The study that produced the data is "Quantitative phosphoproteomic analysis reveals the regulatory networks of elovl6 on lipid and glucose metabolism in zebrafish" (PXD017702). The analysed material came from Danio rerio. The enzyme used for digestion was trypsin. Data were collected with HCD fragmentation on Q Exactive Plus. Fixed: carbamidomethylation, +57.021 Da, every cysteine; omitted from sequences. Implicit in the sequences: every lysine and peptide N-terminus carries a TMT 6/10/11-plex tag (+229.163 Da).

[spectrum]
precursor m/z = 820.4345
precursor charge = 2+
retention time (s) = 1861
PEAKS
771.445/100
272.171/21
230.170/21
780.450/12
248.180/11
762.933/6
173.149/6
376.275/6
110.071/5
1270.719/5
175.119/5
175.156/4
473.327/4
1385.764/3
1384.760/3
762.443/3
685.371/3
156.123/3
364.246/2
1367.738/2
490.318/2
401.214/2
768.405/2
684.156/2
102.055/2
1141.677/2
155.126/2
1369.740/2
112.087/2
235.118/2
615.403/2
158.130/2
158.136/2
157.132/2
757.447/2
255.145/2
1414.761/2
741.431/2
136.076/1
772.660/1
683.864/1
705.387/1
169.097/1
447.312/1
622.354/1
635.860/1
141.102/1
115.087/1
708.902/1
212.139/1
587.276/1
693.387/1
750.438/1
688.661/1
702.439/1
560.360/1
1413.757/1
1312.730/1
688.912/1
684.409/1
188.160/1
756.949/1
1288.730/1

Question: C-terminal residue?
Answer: Arginine (R).

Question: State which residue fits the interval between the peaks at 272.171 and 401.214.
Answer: They sit 129.043 apart, and that matches glutamate (E) (residue mass 129.043).

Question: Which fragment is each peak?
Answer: y1 = 175.119 | y2 = 272.171 | y3 = 401.214 | y5 = 587.276 | y8(2+) = 622.354 | y2-NH3 = 255.145 | b6-H3PO4 = 1141.677 | b7-H3PO4 = 1270.719 | b7-H3PO4(2+) = 635.860 | precursor-H3PO4(2+) = 771.445 | Imm-E = 102.055 | Imm-R-NH3 = 112.087 | tag ion = 230.170

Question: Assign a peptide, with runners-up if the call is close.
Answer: S[+79.9663]KLWGEEPR (prob. 99%)

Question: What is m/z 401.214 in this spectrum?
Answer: The peak at m/z 401.214 comes from y3, that is, the last 3 residues (EPR), charge 1+.

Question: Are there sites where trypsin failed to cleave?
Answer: 1: after K2.

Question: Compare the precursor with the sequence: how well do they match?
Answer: That is an error of +0.5 ppm, since the calculated m/z is 820.4341.

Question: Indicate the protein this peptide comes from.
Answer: SH3 and multiple ankyrin repeat domains protein 3 isoform X1 (shank3b, A0AC58J9H9), residues 1389 to 1397.